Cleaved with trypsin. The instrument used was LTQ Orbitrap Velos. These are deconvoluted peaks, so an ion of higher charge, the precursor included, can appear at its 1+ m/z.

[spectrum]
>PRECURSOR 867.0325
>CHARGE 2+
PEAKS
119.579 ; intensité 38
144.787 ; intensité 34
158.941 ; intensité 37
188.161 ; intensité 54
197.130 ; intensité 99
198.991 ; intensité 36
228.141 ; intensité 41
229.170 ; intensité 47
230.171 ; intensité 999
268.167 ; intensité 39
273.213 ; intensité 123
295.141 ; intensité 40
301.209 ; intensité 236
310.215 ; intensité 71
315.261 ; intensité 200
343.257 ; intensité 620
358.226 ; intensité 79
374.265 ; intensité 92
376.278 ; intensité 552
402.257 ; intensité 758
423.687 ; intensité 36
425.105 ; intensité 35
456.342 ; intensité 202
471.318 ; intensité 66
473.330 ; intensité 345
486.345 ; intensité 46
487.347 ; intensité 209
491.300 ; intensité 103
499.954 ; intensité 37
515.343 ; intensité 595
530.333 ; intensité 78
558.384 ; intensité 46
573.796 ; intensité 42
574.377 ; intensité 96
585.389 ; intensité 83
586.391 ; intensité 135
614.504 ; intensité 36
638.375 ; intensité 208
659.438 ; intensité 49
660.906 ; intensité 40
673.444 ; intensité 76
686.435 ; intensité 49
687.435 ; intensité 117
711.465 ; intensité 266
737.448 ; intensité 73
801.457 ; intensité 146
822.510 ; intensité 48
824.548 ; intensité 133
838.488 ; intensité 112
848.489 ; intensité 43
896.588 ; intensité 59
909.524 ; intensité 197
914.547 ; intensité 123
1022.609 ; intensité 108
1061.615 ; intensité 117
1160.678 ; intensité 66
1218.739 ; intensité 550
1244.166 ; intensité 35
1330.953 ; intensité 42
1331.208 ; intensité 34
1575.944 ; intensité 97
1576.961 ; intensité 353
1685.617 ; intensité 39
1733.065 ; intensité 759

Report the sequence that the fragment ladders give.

The precursor sits at m/z 867.0325 with charge 2+, so the neutral mass is 1732.050 Da.

Reading from the C-terminal end, the y series starts at water plus a proton (19.018):
y1 376.278: +357.260 = K(+229.16)
y2 491.300: +115.022 = D
y3 638.375: +147.075 = F
y4 737.448: +99.073 = V
y5 838.488: +101.040 = T
y6 909.524: +71.036 = A
y7 1022.609: +113.085 = L/I
y9 1218.739: +196.130 = maybe P + V; order not shown
MH+ minus the last y ion: 514.32 = maybe E + R, or V + W, after taking off the terminal +229.16; order not shown

b series, read from the N-terminus, starting from a proton (1.007):
b1 301.209: +300.202 = A with the terminal +229.16
b2 402.257: +101.048 = T
b3 515.343: +113.086 = L/I
b5 711.465: +196.122 = maybe P + V; order not shown
b6 824.548: +113.083 = L/I

These steps get as far as [TMT6plex]-ATL[196.122 Da]LATVFDK[TMT6plex], leaving the gaps open. Any L could be I.

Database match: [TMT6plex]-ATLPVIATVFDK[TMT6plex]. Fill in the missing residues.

The gap of 196.122 is PV, calculated 196.121.
The whole peptide comes to 1732.054 Da, against 1732.050 measured.

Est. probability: 99%
Annotated peaks: 197.130 -> internal-PV | 230.171 -> tag ion | 273.213 -> a1 | 301.209 -> b1 | 310.215 -> internal-LPV | 374.265 -> a2 | 376.278 -> y1 | 402.257 -> b2 | 487.347 -> a3 | 491.300 -> y2 | 515.343 -> b3 | 638.375 -> y3 | 711.465 -> b5 | 737.448 -> y4 | 824.548 -> b6 | 838.488 -> y5 | 909.524 -> y6 | 1022.609 -> y7 | 1218.739 -> y9 | 1733.065 -> p